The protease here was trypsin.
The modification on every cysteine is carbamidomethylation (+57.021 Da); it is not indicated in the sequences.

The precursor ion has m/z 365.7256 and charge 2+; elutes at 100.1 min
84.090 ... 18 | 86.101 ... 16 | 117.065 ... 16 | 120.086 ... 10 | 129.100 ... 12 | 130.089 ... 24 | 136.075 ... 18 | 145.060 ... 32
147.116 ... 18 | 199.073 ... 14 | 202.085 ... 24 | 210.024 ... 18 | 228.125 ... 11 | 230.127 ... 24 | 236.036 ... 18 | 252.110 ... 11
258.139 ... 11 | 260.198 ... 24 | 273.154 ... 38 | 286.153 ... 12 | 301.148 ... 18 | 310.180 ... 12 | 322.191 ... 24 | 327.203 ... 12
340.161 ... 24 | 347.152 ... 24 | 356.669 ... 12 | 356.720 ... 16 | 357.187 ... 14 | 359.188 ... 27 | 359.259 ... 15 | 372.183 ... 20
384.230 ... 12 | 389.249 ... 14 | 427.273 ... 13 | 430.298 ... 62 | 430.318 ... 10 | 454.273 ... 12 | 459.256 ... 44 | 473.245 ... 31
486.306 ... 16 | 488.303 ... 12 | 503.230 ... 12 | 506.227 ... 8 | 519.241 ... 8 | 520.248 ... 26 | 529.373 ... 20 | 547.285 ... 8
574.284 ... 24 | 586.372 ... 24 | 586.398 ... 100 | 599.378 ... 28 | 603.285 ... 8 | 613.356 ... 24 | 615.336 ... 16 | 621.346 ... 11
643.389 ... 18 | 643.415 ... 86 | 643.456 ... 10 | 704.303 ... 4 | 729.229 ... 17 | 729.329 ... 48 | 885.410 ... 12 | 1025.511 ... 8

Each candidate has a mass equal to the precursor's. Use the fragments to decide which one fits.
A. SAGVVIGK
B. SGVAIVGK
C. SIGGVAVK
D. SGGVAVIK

D, which is SGGVAVIK.

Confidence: very high
Labelled peaks: 117.065 is a2; 130.089 is y1-NH3; 145.060 is b2; 147.116 is y1; 202.085 is b3; 260.198 is y2; 273.154 is a4; 301.148 is b4; 327.203 is internal-GVAV; 356.720 is parent-H2O²⁺; 359.259 is y3; 372.183 is b5; 430.298 is y4; 529.373 is y5; 586.398 is y6; 643.415 is y7